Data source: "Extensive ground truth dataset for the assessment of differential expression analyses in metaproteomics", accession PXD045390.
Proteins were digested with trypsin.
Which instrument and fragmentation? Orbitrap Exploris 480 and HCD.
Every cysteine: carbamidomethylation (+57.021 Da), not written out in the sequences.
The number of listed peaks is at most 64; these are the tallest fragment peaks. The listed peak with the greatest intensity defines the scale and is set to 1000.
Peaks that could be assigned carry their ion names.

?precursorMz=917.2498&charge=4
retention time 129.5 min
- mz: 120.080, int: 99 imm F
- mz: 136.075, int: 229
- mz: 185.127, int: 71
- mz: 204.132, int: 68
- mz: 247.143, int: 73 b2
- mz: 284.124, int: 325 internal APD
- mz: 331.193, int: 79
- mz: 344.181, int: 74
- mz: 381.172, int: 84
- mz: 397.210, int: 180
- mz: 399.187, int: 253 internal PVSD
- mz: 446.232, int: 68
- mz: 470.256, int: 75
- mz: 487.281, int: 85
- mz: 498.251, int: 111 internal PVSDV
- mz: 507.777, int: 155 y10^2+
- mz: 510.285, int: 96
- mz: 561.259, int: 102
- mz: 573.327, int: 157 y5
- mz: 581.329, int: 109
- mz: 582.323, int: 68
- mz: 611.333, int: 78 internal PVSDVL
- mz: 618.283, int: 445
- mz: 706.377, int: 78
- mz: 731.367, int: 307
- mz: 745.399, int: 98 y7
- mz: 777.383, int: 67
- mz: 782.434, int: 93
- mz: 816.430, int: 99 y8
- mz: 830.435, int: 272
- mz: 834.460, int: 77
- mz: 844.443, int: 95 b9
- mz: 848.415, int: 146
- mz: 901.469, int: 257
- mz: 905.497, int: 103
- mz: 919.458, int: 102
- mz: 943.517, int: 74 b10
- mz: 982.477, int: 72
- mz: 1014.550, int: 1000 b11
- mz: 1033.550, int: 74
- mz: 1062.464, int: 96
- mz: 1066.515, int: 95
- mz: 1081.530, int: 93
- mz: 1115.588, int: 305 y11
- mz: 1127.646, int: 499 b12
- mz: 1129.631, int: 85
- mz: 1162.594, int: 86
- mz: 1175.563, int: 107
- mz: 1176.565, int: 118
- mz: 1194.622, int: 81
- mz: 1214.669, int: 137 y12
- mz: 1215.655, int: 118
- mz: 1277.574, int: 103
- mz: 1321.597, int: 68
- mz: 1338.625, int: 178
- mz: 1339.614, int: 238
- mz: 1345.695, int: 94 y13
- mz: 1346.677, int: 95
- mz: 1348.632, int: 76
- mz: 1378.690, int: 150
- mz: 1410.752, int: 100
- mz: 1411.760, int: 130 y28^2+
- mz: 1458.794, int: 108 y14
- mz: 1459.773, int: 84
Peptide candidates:
1) FVVGPVTSGVAIPVSDVLAENGVLMVTPTATAPDLTK, probable
Modifications: none; Molecular formula: C165H273N39O52S; Mass error: +1.7 ppm; Matched intensity: 42%; Bond coverage: 13 of 36; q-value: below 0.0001; Stretches of unproven order: F1-V2, V3-G9, P13-V23, P28-T29, T31-A32, P33-K37
Probably co-isolated: VTALDNADFDLYPGEILAVIGDNGAGK (3+), giving y2 204.132, y5 446.232, y6 561.259, y7 618.283, y8 731.367, y9 830.435, y10 901.469, b10 1062.464, y15 1410.752